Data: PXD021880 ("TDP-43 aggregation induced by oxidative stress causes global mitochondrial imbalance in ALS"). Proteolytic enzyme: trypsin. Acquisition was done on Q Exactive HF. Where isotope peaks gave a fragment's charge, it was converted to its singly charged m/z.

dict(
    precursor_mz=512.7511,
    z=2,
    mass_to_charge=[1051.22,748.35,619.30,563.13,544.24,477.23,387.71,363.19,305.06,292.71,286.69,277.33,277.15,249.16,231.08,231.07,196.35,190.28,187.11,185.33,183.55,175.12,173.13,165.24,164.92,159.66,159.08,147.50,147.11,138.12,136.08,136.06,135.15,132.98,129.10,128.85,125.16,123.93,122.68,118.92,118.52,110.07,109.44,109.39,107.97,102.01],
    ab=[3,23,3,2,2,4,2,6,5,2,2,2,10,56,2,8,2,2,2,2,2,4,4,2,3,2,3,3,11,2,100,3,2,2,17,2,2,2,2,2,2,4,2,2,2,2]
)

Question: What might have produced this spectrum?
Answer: YLEAANSEK
How sure: 99%
Other candidates: none in contention

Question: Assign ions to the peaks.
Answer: [(147.11, "y1"), (363.19, "y3"), (619.30, "y6"), (748.35, "y7"), (277.15, "b2"), (477.23, "b4"), (129.10, "y1-H2O"), (249.16, "a2"), (136.08, "imm. Y")]

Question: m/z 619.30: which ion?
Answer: The peak at m/z 619.30 is assigned to y6, which represents the last 6 residues (AANSEK), charge 1+.

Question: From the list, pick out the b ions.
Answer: b2 and b4.

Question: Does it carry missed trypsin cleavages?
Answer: None.